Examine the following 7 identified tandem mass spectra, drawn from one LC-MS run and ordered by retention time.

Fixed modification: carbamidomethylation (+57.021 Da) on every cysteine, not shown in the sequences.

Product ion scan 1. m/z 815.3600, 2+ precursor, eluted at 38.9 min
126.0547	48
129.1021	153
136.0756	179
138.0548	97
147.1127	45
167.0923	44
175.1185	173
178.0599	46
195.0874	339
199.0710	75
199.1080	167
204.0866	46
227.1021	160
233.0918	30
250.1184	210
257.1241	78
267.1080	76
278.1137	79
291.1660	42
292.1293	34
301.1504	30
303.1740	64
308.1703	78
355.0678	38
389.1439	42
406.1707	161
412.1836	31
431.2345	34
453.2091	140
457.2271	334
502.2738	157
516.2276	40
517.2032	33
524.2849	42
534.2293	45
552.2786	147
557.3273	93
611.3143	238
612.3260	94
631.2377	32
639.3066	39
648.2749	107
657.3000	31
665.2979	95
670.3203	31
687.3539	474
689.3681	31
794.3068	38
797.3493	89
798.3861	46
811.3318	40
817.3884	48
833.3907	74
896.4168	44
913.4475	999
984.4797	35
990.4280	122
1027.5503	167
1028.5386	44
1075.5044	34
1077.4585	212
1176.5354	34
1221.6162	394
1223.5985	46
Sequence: [Acetyl]-NEGSESAPEGQAQQR
Posterior probability: 0.99
Elemental formula: C63H100N22O29
Explained intensity: 34%
Explained peaks: y1 (175.12), int GQA (257.12), y2 (303.17), int PEGQ (412.18), y3 (431.23), y8^2+ (457.23), y4 (502.27), y6-17 (670.32), y6 (687.35), y7-18 (798.39), y8-17 (896.42), y8 (913.45), y9 (984.48)

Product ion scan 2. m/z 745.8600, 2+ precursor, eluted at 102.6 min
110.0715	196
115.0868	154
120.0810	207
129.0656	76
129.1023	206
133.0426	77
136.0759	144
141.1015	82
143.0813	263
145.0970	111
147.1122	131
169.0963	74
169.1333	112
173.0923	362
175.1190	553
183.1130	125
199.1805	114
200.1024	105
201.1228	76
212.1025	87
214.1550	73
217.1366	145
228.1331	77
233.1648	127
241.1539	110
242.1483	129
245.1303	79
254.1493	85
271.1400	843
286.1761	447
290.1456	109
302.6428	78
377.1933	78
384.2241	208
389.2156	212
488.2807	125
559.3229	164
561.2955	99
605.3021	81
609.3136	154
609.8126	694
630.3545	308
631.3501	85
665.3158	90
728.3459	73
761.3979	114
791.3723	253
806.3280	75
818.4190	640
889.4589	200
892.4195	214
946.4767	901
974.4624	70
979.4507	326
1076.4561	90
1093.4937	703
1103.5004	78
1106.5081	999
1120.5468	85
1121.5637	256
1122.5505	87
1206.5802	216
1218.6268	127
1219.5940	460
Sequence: AAQLCGAGMAAVVDR selected as M+1
Posterior probability: 0.90
Elemental formula: C60H104N20O20S2
Explained intensity: 49%
Explained peaks: a2 (115.09), int GA (129.07), imm(C(cam)) (133.04), b2 (143.08), y1 (175.12), int AQ (200.10), int QL-28 (214.16), int QL (242.15), b3 (271.14), y2 (290.15), b4 (384.22), y3 (389.22), y4 (488.28), y5 (559.32), y6 (630.35), y7 (761.40), y8 (818.42), y9 (889.46), y10 (946.48), y11 (1106.51), y12 (1219.59)

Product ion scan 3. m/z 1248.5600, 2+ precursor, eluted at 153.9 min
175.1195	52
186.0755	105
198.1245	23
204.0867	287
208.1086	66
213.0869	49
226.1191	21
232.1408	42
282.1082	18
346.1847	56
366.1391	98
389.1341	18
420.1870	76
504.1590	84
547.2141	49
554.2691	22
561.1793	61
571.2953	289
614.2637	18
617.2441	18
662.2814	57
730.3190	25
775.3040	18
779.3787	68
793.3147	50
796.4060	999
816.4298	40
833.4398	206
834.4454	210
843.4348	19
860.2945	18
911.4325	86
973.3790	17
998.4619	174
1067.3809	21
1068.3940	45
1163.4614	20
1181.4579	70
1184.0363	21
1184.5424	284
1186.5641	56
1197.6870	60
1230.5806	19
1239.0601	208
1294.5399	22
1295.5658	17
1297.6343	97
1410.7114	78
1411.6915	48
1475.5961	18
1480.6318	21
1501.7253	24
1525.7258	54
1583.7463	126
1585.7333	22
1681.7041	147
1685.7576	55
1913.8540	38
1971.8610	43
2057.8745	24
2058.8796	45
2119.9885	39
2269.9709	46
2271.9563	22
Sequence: QPPDSGPMCDLLWSDPQPQNGR selected as M+1
Posterior probability: 0.90
Elemental formula: C105H159N31O36S2
Explained intensity: 66%
Explained peaks: y1 (175.12), a2 (198.12), b2-18 (208.11), int PD (213.09), b2 (226.12), y2 (232.14), y3 (346.18), int PMC (389.13), b4-18 (420.19), int PMCD (504.16), y5-17 (554.27), y5 (571.30), int PMCDL (617.24), b7-17 (662.28), y7-17 (779.38), b8-17 (793.31), y7 (796.41), y8 (911.43), y9 (998.46), b10-18 (1067.38), b10-17 (1068.39), b11-17 (1181.46), y21^2+ (1184.04), y10 (1184.54), p-18^2+ (1239.06), b12-17 (1294.54), y11 (1297.63), y12 (1410.71), b13-17 (1480.63), y13 (1525.73), b15-18 (1681.70), y14 (1685.76), y16 (1913.85), y20 (2269.97)

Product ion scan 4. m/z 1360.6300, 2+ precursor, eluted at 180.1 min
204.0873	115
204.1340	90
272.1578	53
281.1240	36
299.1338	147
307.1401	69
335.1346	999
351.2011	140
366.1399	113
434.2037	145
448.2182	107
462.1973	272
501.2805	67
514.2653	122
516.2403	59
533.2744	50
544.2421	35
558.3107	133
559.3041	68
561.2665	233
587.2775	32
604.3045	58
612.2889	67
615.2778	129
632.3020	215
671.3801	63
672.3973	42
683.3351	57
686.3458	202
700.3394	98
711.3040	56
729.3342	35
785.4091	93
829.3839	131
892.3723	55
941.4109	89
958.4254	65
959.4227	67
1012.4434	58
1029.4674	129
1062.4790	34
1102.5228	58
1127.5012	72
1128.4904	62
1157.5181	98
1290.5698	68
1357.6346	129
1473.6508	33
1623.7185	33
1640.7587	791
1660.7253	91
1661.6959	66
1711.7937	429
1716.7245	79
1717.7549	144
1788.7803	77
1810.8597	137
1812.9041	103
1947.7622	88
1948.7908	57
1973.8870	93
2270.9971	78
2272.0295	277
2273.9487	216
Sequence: NGYIPSNYVAPADSIQAEEWYFGK selected as M+1
Posterior probability: 0.85
Elemental formula: C126H175N29O39
Explained intensity: 65%
Explained peaks: y2 (204.13), int PSN-18 (281.12), int PSN (299.13), a3 (307.14), b3 (335.13), y3 (351.20), b4 (448.22), int PSNY (462.20), y4 (514.27), int PSNYV (561.27), a6 (604.30), b6-17 (615.28), b6 (632.30), y5 (700.34), y6 (829.38), b8-17 (892.37), y7-17 (941.41), y7 (958.43), y7 M+1 (959.42), y8-17 (1012.44), y8 (1029.47), b10-17 (1062.48), y9 (1157.52), y11 (1357.63), y14-17 (1623.72), y14 (1640.76), y15 (1711.79), y16 (1810.86), y20 (2272.03)

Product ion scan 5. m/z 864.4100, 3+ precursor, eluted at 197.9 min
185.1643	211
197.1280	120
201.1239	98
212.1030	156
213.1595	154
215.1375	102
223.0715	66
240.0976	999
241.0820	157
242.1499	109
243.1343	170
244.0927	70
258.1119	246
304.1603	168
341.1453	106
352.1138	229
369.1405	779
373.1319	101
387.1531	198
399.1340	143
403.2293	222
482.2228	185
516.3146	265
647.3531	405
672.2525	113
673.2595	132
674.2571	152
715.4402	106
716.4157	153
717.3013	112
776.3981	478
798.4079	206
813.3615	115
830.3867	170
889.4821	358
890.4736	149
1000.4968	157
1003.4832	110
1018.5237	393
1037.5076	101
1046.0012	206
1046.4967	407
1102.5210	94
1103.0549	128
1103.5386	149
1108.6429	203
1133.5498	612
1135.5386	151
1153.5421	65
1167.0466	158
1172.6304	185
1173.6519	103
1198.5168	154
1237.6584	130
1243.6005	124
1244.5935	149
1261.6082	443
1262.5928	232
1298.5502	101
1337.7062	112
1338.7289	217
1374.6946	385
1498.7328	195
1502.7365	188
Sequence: EQELSEEDKQLQDELEMLVER selected as M+1
Posterior probability: 0.90
Elemental formula: C107H176N28O44S
Explained intensity: 63%
Explained peaks: int LV-28 (185.16), int LS (201.12), int LV (213.16), int EL-28 (215.14), b2-18 (240.10), b2-17 (241.08), int QL (242.15), int EL (243.13), int QD (244.09), b2 (258.11), y2 (304.16), b3-18 (369.14), b3 (387.15), y3 (403.23), b4-18 (482.22), y4 (516.31), y5 (647.35), y6 (776.40), y7 (889.48), y8 (1018.52), y17^2+ (1046.00), y17^2+ M+1 (1046.50), y9 (1133.55), b10-18 (1198.52), y10-18 (1243.60), y10-17 (1244.59), y10 (1261.61), y11 (1374.69), y12 (1502.74)

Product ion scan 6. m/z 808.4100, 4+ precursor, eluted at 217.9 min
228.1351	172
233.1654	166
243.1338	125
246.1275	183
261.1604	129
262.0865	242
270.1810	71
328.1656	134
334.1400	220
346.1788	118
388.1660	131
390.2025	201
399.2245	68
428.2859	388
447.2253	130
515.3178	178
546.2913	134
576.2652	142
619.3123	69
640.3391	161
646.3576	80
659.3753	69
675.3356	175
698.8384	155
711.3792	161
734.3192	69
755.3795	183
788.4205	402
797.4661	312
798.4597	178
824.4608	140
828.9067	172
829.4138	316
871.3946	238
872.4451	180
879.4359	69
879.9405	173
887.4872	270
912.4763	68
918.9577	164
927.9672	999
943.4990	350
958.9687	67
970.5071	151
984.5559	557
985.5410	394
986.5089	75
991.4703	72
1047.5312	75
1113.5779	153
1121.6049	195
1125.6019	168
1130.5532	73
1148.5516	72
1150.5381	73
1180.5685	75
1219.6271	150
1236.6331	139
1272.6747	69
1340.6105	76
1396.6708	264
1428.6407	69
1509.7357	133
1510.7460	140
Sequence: LVGEFLEVTCINPTFICDHPQIMSPLAK selected as M+1
Posterior probability: 0.85
Elemental formula: C145H229N35O42S3
Explained intensity: 64%
Explained peaks: int IN (228.14), int FL-28 (233.17), int LE (243.13), int FL (261.16), int TC (262.09), b3 (270.18), int GEF (334.14), int CIN (388.17), int EFL (390.20), b4 (399.22), y4 (428.29), int GEFL (447.23), y5 (515.32), b5 (546.29), y6 (646.36), b6 (659.38), y12^2+ (698.84), int PTFICD (734.32), y13^2+ (755.38), b7 (788.42), y14^2+ (828.91), y14^2+ M+1 (829.41), y15^2+ (879.44), y15^2+ M+1 (879.94), b8 (887.49), y16-18^2+ (918.96), y16^2+ (927.97), y9 (984.56), y10 (1121.60), b10-18 (1130.55), b10 (1148.55), y11-17 (1219.63), y11 (1236.63), y12 (1396.67), y13 (1509.74), y13 M+1 (1510.75)

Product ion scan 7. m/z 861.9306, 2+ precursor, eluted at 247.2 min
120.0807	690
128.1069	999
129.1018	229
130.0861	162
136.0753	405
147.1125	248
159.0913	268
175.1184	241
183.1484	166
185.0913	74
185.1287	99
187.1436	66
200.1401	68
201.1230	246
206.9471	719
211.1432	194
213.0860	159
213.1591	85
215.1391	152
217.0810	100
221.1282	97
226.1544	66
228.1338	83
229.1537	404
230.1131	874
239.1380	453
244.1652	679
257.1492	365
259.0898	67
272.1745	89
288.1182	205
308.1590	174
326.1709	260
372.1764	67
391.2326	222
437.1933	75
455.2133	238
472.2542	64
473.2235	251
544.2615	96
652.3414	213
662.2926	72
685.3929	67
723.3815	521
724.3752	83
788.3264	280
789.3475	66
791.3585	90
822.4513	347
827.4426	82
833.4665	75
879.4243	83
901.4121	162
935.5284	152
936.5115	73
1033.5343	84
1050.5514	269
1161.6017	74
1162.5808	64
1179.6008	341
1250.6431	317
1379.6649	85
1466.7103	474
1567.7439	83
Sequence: [Acetyl]-ITSEAEDLVANFFPK
Posterior probability: 0.99
Elemental formula: C79H119N17O26
Explained intensity: 64%
Explained peaks: imm(F) (120.08), a1 (128.11), y1-18 (129.10), y1-17 (130.09), y1 (147.11), int LV (213.16), int SE (217.08), y2-18 (226.15), a2 (229.15), b2-18 (239.14), y2 (244.17), b2 (257.15), int SEA (288.12), b3-18 (326.17), y3 (391.23), b4-18 (455.21), b4 (473.22), b5 (544.26), y5 (652.34), y6 (723.38), b7 (788.33), y7 (822.45), b8 (901.41), y8 (935.53), y9-17 (1033.53), y9 (1050.55), y10-18 (1161.60), y10-17 (1162.58), y10 (1179.60), y11 (1250.64), y12 (1379.66), y13 (1466.71), y14 (1567.74)

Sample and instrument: Origin (species): Homo sapiens. Recorded for this sample: strain: OVISE; material: cultured cells; genotype: ARID1A mutant with tet-inducible wild-type ARID1A; treatment: vehicle (DMSO); time: 96 h; medium: RPMI 1640 with 10% fetal calf serum. Digested with trypsin. The method of fragmentation was HCD.